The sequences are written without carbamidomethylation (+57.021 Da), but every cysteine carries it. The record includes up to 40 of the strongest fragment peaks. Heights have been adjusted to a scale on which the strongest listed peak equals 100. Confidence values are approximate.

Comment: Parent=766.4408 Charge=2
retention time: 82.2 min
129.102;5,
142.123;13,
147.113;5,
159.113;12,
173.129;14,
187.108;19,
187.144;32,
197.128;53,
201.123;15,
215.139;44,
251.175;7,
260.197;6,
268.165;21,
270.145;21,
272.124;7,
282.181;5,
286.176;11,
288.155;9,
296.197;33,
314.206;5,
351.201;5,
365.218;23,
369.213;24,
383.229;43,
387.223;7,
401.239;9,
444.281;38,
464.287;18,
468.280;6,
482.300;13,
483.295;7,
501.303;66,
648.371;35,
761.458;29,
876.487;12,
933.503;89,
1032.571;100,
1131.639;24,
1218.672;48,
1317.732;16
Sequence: ITVSVVGDLFGPSLK - almost certain, 99%
Theoretical neutral mass: 1530.8657 Da
Precursor error: +0.8 ppm
Intensity explained: 89%
Bond coverage: 12 of 14
Protein: Uncharacterized protein (DPMN_108715, A0A9D4K9F4)
Protein positions: 966-980
Observed mass: 1530.867 Da
Residues whose order the peaks leave open: I1-T2, P12-S13
Interpreted peaks:
129.102;5 (y1-18),
142.123;13 (?),
147.113;5 (y1),
159.113;12 (VS-28 internal),
173.129;14 (TV-28 internal),
187.108;19 (VS internal),
187.144;32 (a2),
197.128;53 (b2-18),
201.123;15 (TV internal),
215.139;44 (b2),
251.175;7 (?),
260.197;6 (y2),
268.165;21 (VSV-18 internal),
270.145;21 (TVS-18 internal),
272.124;7 (VGD internal),
282.181;5 (?),
286.176;11 (VSV internal),
288.155;9 (TVS internal),
296.197;33 (b3-18),
314.206;5 (b3),
351.201;5 (?),
365.218;23 (?),
369.213;24 (?),
383.229;43 (b4-18),
387.223;7 (TVSV internal),
401.239;9 (b4),
444.281;38 (y4),
464.287;18 (?),
468.280;6 (?),
482.300;13 (b5-18),
483.295;7 (y5-18),
501.303;66 (y5),
648.371;35 (y6),
761.458;29 (y7),
876.487;12 (y8),
933.503;89 (y9),
1032.571;100 (y10),
1131.639;24 (y11),
1218.672;48 (y12),
1317.732;16 (y13)

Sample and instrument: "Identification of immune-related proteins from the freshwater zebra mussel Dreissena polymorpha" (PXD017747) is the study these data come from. The sample comes from Dreissena polymorpha. The protease here was trypsin. Instrument of acquisition: Q Exactive HF.